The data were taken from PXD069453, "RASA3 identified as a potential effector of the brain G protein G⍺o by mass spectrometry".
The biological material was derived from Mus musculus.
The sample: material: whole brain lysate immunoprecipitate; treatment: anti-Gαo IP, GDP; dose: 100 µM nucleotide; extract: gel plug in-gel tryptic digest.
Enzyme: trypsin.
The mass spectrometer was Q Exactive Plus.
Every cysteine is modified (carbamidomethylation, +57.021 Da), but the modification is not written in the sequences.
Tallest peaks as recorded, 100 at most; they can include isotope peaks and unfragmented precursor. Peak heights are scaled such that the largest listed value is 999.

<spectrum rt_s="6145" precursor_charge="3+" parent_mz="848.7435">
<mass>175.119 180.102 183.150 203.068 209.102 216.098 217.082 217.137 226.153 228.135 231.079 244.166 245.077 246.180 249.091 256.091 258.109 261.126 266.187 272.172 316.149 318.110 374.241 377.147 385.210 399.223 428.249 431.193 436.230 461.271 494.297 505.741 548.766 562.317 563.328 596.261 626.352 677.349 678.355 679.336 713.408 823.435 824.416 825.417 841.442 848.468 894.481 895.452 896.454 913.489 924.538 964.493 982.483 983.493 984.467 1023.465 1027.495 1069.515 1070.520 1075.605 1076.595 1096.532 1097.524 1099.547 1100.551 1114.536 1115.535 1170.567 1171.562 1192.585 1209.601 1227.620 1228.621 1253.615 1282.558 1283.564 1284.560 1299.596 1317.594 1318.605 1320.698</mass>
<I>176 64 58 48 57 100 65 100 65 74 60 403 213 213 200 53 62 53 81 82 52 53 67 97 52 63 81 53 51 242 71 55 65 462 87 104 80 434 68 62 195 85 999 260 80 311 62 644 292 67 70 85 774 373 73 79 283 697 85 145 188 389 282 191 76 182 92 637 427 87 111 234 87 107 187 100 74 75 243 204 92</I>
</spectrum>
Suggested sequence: [Acetyl]-LKDLNSQADSLM[Oxidation]TSSAFDTSQVK
Conf.: 0.75
Peak assignments: 203.068 = int DS; 216.098 = int SQ; 217.082 = int DT; 228.135 = int LN; 231.079 = int M[Oxidation]T-H2O; 246.180 = y2; 249.091 = int M[Oxidation]T; 261.126 = int LM[Oxidation]; 266.187 = b2-H2O; 316.149 = int DSL; 374.241 = y3; 399.223 = b3; 461.271 = y4; 494.297 = b4-H2O; 505.741 = b9-NH3 2+; 548.766 = b10-H2O 2+; 562.317 = y5; 626.352 = b5; 677.349 = y6; 678.355 = y6 isotope; 823.435 = b7-H2O; 824.416 = y7; 825.417 = y7 isotope; 841.442 = b7; 895.452 = y8; 896.454 = y8 isotope; 982.483 = y9; 983.493 = y9 isotope; 1027.495 = b9; 1069.515 = y10; 1070.520 = y10 isotope; 1096.532 = b10-H2O; 1114.536 = b10; 1115.535 = b10 isotope; 1170.567 = y11; 1171.562 = y11 isotope; 1209.601 = b11-H2O; 1227.620 = b11; 1228.621 = b11 isotope; 1299.596 = y12-H2O; 1317.594 = y12; 1318.605 = y12 isotope